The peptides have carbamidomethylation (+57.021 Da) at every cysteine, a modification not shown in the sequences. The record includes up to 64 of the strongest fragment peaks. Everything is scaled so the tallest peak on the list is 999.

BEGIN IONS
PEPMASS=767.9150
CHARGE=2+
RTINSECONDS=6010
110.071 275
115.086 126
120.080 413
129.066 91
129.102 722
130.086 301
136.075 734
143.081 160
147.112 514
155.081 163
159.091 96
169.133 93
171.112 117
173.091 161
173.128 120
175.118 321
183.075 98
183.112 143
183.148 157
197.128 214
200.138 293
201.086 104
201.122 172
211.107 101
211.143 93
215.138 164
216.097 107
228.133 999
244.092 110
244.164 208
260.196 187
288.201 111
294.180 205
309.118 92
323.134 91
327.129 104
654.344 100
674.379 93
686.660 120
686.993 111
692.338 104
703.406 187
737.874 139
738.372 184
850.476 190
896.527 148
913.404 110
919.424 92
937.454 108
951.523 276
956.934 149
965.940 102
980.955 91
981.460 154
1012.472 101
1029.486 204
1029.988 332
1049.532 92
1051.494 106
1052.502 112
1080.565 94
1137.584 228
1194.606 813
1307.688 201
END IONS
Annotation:
b(2): 228.133
y(11): 1194.606
Imm-F: 120.080
y(1): 175.118
a(2): 200.138
y(8): 951.523
y(10): 1137.584
y(12): 1307.688
y(7): 850.476
y(6): 703.406
y(2): 288.201
internal-GGE: 244.092
b(2)-NH3: 211.107
y(12)++: 654.344
y(9): 1080.565
Leading candidate: INIGGETFTSQVIR 0.99
Mods: none
Error: +0.2 ppm
Matched intensity: 34%
Bond coverage: 9 of 13
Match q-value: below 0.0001
From protein: Extended synaptotagmin 1 (ESYT1, A0A671Y6R8)
Organism: Sparus aurata
Measured neutral mass: 1533.815 Da

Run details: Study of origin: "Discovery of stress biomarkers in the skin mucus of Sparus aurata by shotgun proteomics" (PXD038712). Taxonomy: Sparus aurata. The sample: material: skin mucus; treatment: hypoxia. Peptides were produced with trypsin as the protease. Tandem mass spectra were obtained on Q Exactive.